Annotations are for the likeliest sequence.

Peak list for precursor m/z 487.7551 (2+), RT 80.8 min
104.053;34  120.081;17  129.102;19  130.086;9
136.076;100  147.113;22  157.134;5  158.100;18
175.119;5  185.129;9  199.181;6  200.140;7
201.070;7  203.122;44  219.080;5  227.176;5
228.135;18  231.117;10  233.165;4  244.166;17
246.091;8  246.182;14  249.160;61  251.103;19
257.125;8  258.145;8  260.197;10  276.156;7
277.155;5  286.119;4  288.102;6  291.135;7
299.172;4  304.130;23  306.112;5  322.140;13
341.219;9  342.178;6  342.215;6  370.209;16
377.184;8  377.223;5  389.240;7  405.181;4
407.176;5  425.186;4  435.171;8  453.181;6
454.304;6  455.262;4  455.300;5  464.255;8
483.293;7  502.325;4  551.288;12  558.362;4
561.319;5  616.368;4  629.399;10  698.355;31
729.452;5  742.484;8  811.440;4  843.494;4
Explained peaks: imm(M) 104.053 | imm(F) 120.081 | y1-H2O 129.102 | y1-NH3 130.086 | imm(Y) 136.076 | y1 147.113 | internal SM-H2O 201.070 | internal MV-CO 203.122 | internal SM 219.080 | internal MV 231.117 | y2 246.182 | a2 249.160 | b2 277.155 | internal SSM-H2O 288.102 | internal FSS-H2O 304.130 | internal SSM 306.112 | internal FSS 322.140 | y3 377.223 | internal SSMV 405.181 | internal FSSM 453.181 | y4 464.255 | y5 551.288 | y6 698.355 | y7 811.440
Likeliest peptide: YIFSSMVK
ID confidence: secure
PTMs: none
Elemental formula: C46H71N9O12S
Precursor error: +1.4 ppm
Bonds covered: 7 of 7
From protein: AbgT transporter family (ydaH, D5RD76)
Location: 81-88
Protein's organism: Fusobacterium nucleatum
Neutral mass: 973.496 Da
Stretches of unproven order: none

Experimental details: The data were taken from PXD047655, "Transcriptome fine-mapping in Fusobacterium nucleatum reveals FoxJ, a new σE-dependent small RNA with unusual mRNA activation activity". The sample was obtained from Fusobacterium nucleatum subsp. nucleatum ATCC 23726. Experimental condition: strain: ATCC 23726; material: cells; genome: NZ_CP028109.1. Digestion protease: trypsin. Acquisition: HCD on Orbitrap Fusion.